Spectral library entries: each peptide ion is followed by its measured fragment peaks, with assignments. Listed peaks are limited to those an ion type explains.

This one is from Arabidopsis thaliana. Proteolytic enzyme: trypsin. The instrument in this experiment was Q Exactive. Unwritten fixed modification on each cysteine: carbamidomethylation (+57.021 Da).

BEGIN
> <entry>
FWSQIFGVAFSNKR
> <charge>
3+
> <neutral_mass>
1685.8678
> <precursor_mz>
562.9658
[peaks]
- 439.747:0.06 <y(8)++>
- 504.293:0.15 <y(4)>
- 513.285:0.18 <y(9)++>
- 634.346:0.07 <y(5)-NH3>
- 651.359:0.27 <y(5)>
- 677.373:0.22 <y(12)++>
- 722.398:0.58 <y(6)>
- 821.469:0.14 <y(7)>
- 878.487:0.76 <y(8)>
- 1025.554:1.00 <y(9)>
- 1138.643:0.42 <y(10)>
END
P(correct): 99%